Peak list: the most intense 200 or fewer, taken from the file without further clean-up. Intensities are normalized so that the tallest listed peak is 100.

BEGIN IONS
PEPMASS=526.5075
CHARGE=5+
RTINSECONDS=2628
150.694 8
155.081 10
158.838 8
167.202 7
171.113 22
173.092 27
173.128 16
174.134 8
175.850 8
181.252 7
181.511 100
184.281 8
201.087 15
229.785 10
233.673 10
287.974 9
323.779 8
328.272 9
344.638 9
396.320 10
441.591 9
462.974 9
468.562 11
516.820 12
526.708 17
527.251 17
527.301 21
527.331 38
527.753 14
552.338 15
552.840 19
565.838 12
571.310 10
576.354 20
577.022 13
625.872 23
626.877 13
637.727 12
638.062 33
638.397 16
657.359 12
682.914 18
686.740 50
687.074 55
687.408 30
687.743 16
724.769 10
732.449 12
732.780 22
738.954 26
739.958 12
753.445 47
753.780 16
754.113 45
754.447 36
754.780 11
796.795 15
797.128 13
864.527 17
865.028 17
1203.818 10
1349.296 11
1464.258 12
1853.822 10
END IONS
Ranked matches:
#1 VAAESLM(ox)AIHILLFATRPLAPHIK [90%]
Modified residues: oxidation on M7
Theoretical neutral mass: 2627.4985 Da
Bonds covered: 9 of 23
From protein: Inositol polyphosphate-related phosphatase domain-containing protein (CHLRE_11g467546v5, A0A2K3D791)
Residues: 1150-1173
Organism: Chlamydomonas reinhardtii
Neutral mass: 2627.501 Da
Fragment ions:
687.074 y18+++ iso1
686.740 y18+++
753.445 y20+++
687.408 y18+++ iso2
738.954 y13++
625.872 y11++
171.113 b2
576.354 y15+++
552.840 y10++ iso1
687.743 y18+++ iso3
753.780 y20+++ iso1
552.338 y10++
637.727 y17+++
516.820 y9++
571.310 b6

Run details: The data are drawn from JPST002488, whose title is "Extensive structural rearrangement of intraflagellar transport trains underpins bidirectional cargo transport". The analysed material came from Chlamydomonas reinhardtii. Experimental condition: strain: CC-4422 (dhc1b-3, mt+); genotype: dhc1b-3 temperature-sensitive dynein-2 heavy chain mutant; material: cilia; treatment: 34 °C for 10 hours, in situ DSSO cross-linking; medium: Tris-acetate-phosphate (TAP); extract: DSSO cross-linked peptides, size exclusion chromatography fraction; fraction: SEC A4. The digesting enzyme was trypsin. Which instrument? Orbitrap Eclipse.